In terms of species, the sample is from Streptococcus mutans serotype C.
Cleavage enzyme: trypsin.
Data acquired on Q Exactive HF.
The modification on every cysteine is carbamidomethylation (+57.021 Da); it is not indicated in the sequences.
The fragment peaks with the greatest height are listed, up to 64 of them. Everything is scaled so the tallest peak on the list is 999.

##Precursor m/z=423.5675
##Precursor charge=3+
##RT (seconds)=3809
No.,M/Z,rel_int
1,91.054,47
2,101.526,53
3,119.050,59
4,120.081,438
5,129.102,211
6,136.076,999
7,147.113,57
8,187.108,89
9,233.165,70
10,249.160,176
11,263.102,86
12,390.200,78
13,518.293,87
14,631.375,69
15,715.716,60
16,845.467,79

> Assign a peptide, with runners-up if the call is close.
YLFDVLKNEK 0.99

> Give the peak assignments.
imm. Y at 136.076, imm. F at 120.081, y1-H2O at 129.102, a2 at 249.160, y4 at 518.293, internal-FD at 263.102, y7 at 845.467, y3 at 390.200, y5 at 631.375, y1 at 147.113